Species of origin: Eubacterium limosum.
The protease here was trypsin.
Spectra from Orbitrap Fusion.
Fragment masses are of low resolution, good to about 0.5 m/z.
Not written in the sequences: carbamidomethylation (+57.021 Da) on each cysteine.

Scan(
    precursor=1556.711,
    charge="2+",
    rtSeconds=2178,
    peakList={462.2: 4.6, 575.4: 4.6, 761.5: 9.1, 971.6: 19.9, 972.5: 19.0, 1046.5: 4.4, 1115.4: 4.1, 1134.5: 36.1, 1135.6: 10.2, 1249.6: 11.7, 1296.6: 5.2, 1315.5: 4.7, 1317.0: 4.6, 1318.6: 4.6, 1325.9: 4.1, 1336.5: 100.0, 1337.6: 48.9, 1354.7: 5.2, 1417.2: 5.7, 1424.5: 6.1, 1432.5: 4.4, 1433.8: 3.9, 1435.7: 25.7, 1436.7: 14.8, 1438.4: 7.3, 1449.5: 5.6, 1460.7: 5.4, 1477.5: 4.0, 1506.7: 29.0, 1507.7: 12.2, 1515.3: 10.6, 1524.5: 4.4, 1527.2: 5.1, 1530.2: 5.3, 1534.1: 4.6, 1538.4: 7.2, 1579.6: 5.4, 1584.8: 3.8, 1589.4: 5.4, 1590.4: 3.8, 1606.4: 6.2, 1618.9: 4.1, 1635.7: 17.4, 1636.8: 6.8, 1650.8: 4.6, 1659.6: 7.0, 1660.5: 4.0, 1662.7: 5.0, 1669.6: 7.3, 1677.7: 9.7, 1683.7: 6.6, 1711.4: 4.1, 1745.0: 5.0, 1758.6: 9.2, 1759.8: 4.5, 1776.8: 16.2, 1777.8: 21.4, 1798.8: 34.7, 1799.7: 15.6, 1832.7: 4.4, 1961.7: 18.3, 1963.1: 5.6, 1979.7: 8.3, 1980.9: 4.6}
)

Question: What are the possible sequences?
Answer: FVSADEDAQTSYYEAVSDYPLGEITVDK (prob. 99%)

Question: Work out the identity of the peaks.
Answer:
  462.2 y4
  575.4 y5
  761.5 y7
  971.6 y9
  1134.5 y10
  1249.6 y11
  1336.5 y12
  1435.7 y13
  1506.7 y14
  1635.7 y15
  1798.8 y16
  1354.7 y24++
  1433.8 y26++
  1477.5 b13
  1606.4 b14
  1677.7 b15
  1776.8 b16
  1318.6 y12-H2O
  1046.5 b10-H2O
  1296.6 b12-H2O
  1460.7 b13-NH3
  1659.6 b15-H2O
  1758.6 b16-H2O
  1449.5 a13
  1961.7 y17 or b18-NH3
  1135.6 y10 13C
  1337.6 y12 13C
  1436.7 y13 13C
  1507.7 y14 13C
  1636.8 y15 13C
  1777.8 b16 13C
  1799.7 y16 13C

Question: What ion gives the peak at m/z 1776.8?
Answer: Identity of m/z 1776.8: b16 - the first 16 residues (FVSADEDAQTSYYEAV), charge 1+.

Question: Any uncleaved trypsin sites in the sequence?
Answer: None.

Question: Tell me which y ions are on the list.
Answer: y4, y5, y7, y9, y10, y11, y12, y13, y14, y15, y16, y24 and y26.

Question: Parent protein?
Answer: ABC transporter substrate-binding protein (PTZ04_10060, A0ABT5URK6), residues 205 to 232 (other genes whose proteins hold it: 1).